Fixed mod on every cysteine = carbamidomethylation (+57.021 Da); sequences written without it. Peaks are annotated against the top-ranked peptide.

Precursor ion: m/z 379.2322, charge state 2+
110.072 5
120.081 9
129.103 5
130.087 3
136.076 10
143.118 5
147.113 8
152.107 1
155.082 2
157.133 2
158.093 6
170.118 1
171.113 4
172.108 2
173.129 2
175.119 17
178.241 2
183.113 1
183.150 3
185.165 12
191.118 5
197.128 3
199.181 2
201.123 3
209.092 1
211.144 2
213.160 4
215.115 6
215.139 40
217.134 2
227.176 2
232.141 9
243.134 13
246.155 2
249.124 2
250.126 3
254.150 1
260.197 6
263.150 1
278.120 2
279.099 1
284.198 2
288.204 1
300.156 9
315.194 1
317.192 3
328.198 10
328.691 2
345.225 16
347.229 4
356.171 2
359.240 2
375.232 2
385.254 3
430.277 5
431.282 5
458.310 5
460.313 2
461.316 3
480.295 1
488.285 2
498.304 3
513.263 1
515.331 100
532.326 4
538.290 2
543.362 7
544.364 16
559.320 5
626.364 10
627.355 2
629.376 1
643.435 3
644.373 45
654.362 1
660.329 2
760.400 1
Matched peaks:
175.119 → y1 +R
232.141 → y2 +G
345.225 → y3 +L
458.310 → y4 +I
515.331 → y5 +G
644.373 → y6 +E
243.134 → b2 +LE
300.156 → b3 +G
158.093 → y1-NH3
215.115 → y2-NH3
328.198 → y3-NH3
498.304 → y5-NH3
626.364 → y6-H2O
215.139 → a2
143.118 → internal GI-CO
171.113 → internal GI
199.181 → internal IL-CO
227.176 → internal IL
284.198 → internal GIL
Ranked matches:
- LEGILGR (99%)
Monoisotopic mass: 756.4494 Da
Precursor mass error: +0.6 ppm
Matched intensity: 62%
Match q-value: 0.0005

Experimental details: Organism: Moorella thermoacetica ATCC 39073. Sample details: strain: ATCC 39073. Digestion protease: trypsin. Spectra were recorded on Orbitrap Fusion Lumos using HCD fragmentation.